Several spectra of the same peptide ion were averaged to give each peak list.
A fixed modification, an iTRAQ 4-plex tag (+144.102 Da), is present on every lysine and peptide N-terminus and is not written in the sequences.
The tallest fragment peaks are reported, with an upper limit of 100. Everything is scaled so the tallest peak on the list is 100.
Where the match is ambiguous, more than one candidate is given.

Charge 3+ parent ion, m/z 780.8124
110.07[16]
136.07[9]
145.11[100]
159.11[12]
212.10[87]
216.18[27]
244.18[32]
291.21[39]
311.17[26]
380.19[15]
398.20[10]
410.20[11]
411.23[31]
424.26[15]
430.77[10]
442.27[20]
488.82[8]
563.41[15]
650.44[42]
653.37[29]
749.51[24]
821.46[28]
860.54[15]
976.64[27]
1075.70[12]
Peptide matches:
1) VPTPNVSVVDLVVQVSKK [confident, 99%]
Mods: only the fixed ones
Explained intensity: 87%
Residues whose order the peaks leave open: P2-T3, P4-N5, V6-L11, V13-Q14
Fragment annotation: 291.21 = y1, 563.41 = y2, 650.44 = y3, 749.51 = y4, 976.64 = y6, 488.82 = y6^2+, 1075.70 = y7, 244.18 = b1, 442.27 = b3, 653.37 = b5, 860.54 = y5-NH3, 430.77 = y5-NH3^2+, 424.26 = b3-H2O, 821.46 = b7-H2O, 216.18 = a1, 212.10 = internal PN, 311.17 = internal PNV, 398.20 = internal PNVS, 410.20 = internal PTPN, 145.11 = intact tag

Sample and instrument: Sample from Arabidopsis thaliana. Acquired with HCD fragmentation.